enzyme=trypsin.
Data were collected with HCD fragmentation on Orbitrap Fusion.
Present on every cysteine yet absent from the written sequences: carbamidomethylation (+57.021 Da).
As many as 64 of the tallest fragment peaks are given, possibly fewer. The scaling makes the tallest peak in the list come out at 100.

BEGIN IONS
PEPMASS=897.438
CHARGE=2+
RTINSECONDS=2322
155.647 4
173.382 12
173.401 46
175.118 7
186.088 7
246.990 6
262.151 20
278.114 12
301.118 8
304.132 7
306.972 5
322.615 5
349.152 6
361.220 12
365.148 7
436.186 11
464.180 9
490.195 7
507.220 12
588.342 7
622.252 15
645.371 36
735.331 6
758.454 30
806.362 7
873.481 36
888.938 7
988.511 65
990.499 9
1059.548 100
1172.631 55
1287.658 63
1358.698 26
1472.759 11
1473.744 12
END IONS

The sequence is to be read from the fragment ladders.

The precursor appears at m/z 897.438 with charge 2+; its neutral mass is 1792.861 Da.

y series, read from the C-terminus, starting from water plus a proton (19.018):
y1 175.118: +156.100 = R
y2 262.151: +87.033 = S
y3 361.220: +99.069 = V
y5 588.342: +227.122 = maybe A + R, or L/I + N, or Q + V; order not shown
y6 645.371: +57.029 = G
y7 758.454: +113.083 = L/I
y8 873.481: +115.027 = D
y9 988.511: +115.030 = maybe D
y10 1059.548: +71.037 = A
y11 1172.631: +113.083 = L/I
y12 1287.658: +115.027 = D
y13 1358.698: +71.040 = A
y14 1472.759: +114.061 = N
Remainder from the last y ion to MH+: 321.11 = a gap of unknown composition

The b series is read from the N-terminus and starts from a proton (1.007):
b(n) 436.186: +435.179 = a gap of unknown composition
b(n) 507.220: +71.034 = A
b(n) 622.252: +115.032 = D
b(n) 735.331: +113.079 = L/I
b(n) 806.362: +71.031 = A

Combined: <321.11>NADLA<115.030>DLG<227.122>VSR. These steps give only the mass of each gap. Read L as L or I.

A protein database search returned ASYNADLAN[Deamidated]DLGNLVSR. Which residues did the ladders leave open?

321.11 Da is ASY, whose residues add up to 321.132.
115.030 Da is N[Deamidated], whose residues add up to 115.027.
227.122 Da is NL, whose residues add up to 227.127.
Its calculated mass is 1792.859 Da, and the precursor gives 1792.861.

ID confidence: 99%
Identified fragments: 175.118 -> y1, 186.088 -> int NA, 262.151 -> y2, 278.114 -> int YN, 301.118 -> int NAD, 304.132 -> b3-H2O, 349.152 -> int YNA, 361.220 -> y3, 365.148 -> int SYN, 436.186 -> b4, 464.180 -> int YNAD, 490.195 -> b5-NH3, 507.220 -> b5, 588.342 -> y5, 622.252 -> b6, 645.371 -> y6, 735.331 -> b7, 758.454 -> y7, 806.362 -> b8, 873.481 -> y8, 888.938 -> prec-NH3++, 988.511 -> y9, 1059.548 -> y10, 1172.631 -> y11, 1287.658 -> y12, 1358.698 -> y13, 1472.759 -> y14